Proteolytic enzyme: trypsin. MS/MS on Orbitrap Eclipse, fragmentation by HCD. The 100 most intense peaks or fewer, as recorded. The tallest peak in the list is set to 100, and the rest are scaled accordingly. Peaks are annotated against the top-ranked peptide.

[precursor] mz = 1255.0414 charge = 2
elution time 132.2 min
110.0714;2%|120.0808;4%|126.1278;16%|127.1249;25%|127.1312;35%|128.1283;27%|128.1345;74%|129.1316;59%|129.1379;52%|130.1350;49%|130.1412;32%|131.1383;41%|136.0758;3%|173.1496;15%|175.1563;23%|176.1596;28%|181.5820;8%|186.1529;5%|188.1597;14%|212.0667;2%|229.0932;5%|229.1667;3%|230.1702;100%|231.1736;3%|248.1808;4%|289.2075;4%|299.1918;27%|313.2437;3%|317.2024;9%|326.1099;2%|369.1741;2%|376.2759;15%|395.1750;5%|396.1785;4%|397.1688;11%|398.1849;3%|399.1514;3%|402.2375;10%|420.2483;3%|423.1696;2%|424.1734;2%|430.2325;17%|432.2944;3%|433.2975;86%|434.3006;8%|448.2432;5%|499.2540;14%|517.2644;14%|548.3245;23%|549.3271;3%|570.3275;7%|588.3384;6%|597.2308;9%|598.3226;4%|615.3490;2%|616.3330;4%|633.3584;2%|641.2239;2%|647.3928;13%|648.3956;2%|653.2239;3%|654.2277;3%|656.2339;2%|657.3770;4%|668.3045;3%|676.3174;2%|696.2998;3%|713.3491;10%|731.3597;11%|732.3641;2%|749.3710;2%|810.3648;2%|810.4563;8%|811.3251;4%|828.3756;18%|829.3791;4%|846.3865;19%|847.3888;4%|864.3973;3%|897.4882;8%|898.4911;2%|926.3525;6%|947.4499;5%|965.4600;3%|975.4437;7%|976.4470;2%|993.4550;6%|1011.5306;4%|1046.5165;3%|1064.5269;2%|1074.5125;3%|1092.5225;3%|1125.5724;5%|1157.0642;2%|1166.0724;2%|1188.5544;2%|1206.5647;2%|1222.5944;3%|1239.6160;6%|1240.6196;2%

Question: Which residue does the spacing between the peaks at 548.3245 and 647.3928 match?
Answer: Here the gap is 99.0683, a match for valine (V) with its residue mass of 99.0684.

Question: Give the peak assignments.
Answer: [(376.28, "y1"), (433.30, "y2"), (548.32, "y3"), (647.39, "y4"), (810.46, "y5"), (897.49, "y6"), (1011.53, "y7"), (1125.57, "y8"), (1239.62, "y9"), (397.17, "b1"), (1222.59, "y9-NH3"), (430.23, "b2-H3PO4"), (597.23, "b3-H3PO4"), (696.30, "b4-H3PO4"), (811.33, "b5-H3PO4"), (926.35, "b6-H3PO4"), (369.17, "a1"), (120.08, "Imm-F"), (136.08, "Imm-Y"), (230.17, "whole tag"), (126.13, "tag reporter"), (127.12, "tag reporter"), (127.13, "tag reporter"), (128.13, "tag reporter"), (128.13, "tag reporter"), (129.13, "tag reporter"), (129.14, "tag reporter"), (130.14, "tag reporter"), (130.14, "tag reporter"), (131.14, "tag reporter"), (231.17, "whole tag+i"), (434.30, "y2+i"), (549.33, "y3+i"), (648.40, "y4+i"), (898.49, "y6+i"), (1240.62, "y9+i")]

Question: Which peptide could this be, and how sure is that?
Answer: (tmt)-S(ph)MS(ph)VDDFVNNNSYVDGK(tmt)
ID confidence: 0.98

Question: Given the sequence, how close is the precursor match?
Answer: The mass error is -0.2 ppm, as the calculated m/z is 1255.0416.